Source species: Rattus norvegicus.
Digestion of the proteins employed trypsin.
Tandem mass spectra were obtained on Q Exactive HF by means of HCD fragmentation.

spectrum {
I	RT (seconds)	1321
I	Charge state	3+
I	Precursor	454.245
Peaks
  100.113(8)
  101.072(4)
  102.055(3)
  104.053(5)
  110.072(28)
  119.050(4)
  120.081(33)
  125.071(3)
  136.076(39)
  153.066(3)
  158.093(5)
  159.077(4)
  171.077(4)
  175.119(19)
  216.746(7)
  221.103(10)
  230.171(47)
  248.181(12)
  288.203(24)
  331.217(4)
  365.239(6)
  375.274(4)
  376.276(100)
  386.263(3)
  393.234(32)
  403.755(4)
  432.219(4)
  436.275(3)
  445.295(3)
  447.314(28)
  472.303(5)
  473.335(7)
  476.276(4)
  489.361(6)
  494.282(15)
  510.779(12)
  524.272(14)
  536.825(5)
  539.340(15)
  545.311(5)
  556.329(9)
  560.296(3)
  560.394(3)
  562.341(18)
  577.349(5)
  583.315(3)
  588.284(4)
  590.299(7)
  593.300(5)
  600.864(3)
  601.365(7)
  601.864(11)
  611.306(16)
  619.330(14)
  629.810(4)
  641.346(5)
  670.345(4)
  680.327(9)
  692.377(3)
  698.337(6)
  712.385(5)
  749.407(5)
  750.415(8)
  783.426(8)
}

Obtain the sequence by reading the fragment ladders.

With a charge of 3+, the precursor at m/z 454.245 amounts to 1359.713 Da as a neutral molecule.

From the C-terminus, the y series, with water plus one proton (19.018) as its origin:
y1 376.276: +357.258 = K(+229.16)
y2 447.314: +71.038 = A
y3 562.341: +115.027 = D
y5 750.415: +188.074 = possibly G + M, or S + T
Spacing between the final y ion and MH+: 610.31 = an unresolved gap

b series, read from the N-terminus, beginning at a proton (1.007):
b1 393.234: +392.227 = Y with the terminal +229.16
b2 524.272: +131.038 = M
b3 611.306: +87.034 = S
b4 698.337: +87.031 = S

b 698.337 plus y 562.341 differs from the neutral mass plus two protons by 101.05 = T

The spectrum matches [TMT6plex]-YMSSTDAK[TMT6plex], whose calculated mass is 1359.711 Da.

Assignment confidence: confident
Peak identities: 376.276 [y1+], 447.314 [y2+], 562.341 [y3+], 750.415 [y5+], 393.234 [b1+], 524.272 [b2+], 611.306 [b3+], 698.337 [b4+], 545.311 [y3-NH3+], 593.300 [b3-H2O+], 680.327 [b4-H2O+], 365.239 [a1+], 583.315 [a3+], 670.345 [a4+], 104.053 [immonium M], 136.076 [immonium Y], 230.171 [intact tag]